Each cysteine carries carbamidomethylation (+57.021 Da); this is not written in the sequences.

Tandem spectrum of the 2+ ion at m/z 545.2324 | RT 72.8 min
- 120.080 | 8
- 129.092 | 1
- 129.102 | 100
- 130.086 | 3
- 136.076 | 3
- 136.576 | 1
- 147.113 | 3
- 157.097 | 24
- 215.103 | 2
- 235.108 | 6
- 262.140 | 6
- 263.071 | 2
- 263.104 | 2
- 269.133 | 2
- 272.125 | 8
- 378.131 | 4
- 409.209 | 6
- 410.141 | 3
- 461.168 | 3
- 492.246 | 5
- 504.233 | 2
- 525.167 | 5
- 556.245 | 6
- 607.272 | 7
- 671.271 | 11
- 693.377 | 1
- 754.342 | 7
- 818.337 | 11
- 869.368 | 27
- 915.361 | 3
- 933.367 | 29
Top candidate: GVDFDM[Oxidation]FDK - near certain, 99%
Elemental formula: C48H68N10O17S; Calculated mass: 1088.4485 Da; Matched intensity: 95%; Bonds covered: 7 of 8; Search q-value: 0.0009; From protein: Glutathione peroxidase (RvY_07802, A0A1D1VBT7); Position in protein: 147-155; Species: Ramazzottius varieornatus; Order taken from the database: G1-V2
Peak assignments:
* 120.080 = Imm-F
* 129.102 = a2
* 130.086 = y1-NH3
* 147.113 = y1
* 157.097 = b2
* 215.103 = internal VD
* 235.108 = internal DF-CO
* 262.140 = y2
* 263.071 = internal DM[Oxidation]
* 263.104 = internal DF
* 272.125 = b3
* 378.131 = internal DFD
* 409.209 = y3
* 410.141 = internal FDM[Oxidation]
* 492.246 = y4-CH4SO
* 525.167 = internal DFDM[Oxidation]
* 556.245 = y4
* 607.272 = y5-CH4SO
* 671.271 = y5
* 754.342 = y6-CH4SO
* 818.337 = y6
* 869.368 = y7-CH4SO
* 915.361 = y7-H2O
* 933.367 = y7

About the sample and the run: The study's record names Ramazzottius varieornatus and Hypsibius exemplaris. The sample: material: storage cells; treatment: starved 48 h. Digestion was done with trypsin. Run on Orbitrap Exploris 480, fragmented with HCD.